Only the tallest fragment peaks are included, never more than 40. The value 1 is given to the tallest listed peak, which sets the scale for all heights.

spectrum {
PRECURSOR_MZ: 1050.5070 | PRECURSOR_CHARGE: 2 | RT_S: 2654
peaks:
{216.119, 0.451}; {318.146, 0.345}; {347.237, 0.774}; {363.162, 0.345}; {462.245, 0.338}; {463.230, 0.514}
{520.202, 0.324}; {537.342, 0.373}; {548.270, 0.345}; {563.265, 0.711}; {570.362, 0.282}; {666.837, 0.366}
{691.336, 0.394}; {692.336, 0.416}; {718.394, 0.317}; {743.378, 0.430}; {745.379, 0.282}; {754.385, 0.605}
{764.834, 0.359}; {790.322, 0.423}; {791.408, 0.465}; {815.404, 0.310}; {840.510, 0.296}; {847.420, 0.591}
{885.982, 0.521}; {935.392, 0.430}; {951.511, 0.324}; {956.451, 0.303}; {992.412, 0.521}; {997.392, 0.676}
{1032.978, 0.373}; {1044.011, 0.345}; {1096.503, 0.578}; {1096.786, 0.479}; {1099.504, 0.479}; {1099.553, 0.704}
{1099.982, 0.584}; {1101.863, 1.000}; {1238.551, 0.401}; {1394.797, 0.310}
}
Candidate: YGAAVVVMAFDEVGQADTEK
Probability: 90%
Modifications: none | Precursor mass error: +5.4 ppm | Intensity explained: 16% | Cleavages seen: 6 of 19 | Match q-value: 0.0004 | Measured neutral mass: 2098.999 Da | Stretches of unproven order: Y1-A4, V5-M8, F10-E12, V13-G14, A16-K20
Annotation: b4 = 363.162, y5 = 563.265, y6 = 691.336, b8 = 791.408, y8 = 847.420, y11 = 1238.551

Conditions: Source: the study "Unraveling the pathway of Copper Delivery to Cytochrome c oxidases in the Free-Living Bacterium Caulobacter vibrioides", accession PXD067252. The sample is from Caulobacter vibrioides NA1000. Recorded for this sample: strain: NA1000; material: whole cells. Proteins were digested with trypsin. The instrument in this experiment was timsTOF Pro.